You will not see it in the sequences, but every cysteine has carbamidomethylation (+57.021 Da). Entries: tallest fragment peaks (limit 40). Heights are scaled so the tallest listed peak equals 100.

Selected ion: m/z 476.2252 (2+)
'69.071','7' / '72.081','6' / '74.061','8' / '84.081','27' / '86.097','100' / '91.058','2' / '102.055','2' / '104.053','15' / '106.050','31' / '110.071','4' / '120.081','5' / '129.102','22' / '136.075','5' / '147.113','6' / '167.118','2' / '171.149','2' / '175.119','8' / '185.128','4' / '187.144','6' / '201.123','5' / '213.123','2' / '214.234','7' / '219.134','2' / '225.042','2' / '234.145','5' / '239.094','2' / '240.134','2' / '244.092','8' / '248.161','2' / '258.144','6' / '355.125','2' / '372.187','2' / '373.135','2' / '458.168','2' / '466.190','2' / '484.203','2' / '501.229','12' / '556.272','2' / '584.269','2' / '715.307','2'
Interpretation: KENEMTIS
Confidence: secure, 99%
Modifications: none
Error: -2.2 ppm
Explained intensity: 68%
Source protein: ATP-dependent RNA helicase DBP2 (DBP2, P24783)
Peptide ends: one end was not made by the enzyme
Residues whose order the peaks leave open: K1-E2, M5-T6
Peaks accounted for: immonium T = 74.061, immonium K-NH3 = 84.081, immonium L/I = 86.097, immonium E = 102.055, immonium M = 104.053, y1 = 106.050, y2-H2O = 201.123, y2 = 219.134, b2-H2O = 240.134, int EN = 244.092, b2 = 258.144, int ENE-H2O = 355.125, b3 = 372.187, int ENE = 373.135, b4-NH3 = 484.203, b4 = 501.229, b6-H2O = 715.307

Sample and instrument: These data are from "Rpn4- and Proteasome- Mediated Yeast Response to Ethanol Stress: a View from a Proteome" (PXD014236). The specimen is from Saccharomyces cerevisiae. Recorded for this sample: medium: YPD. The digesting enzyme was trypsin. Measured on Q Exactive HF.